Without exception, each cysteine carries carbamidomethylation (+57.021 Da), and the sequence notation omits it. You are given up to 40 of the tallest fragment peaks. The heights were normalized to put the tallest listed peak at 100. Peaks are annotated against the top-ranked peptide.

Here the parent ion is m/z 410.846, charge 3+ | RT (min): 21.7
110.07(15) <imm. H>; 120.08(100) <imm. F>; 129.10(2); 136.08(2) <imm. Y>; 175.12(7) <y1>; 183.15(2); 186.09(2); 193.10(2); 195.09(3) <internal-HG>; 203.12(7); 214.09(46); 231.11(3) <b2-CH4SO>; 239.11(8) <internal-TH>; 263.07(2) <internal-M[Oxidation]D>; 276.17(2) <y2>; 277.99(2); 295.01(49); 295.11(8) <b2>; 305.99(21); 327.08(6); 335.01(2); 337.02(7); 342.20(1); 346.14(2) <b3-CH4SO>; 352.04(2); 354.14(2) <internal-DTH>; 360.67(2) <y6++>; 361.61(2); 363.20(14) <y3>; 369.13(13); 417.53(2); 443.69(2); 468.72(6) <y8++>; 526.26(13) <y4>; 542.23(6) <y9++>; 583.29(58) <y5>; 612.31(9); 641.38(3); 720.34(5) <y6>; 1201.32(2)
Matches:
* FM[Oxidation]DTHGYSTR | 0.99
Mods: oxidation on M2 | Chemical formula: C52H75N15O18S | Bond coverage: 8 of 9 | From protein: Receptor-type tyrosine-protein phosphatase U (PTPRU, Q92729) | Location: 826-835 | Protein's organism: Homo sapiens | Measured neutral mass: 1229.516 Da | Order not shown by the fragments: D3-T4

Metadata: The sample was prepared from Homo sapiens. The peptide ions were fragmented by HCD.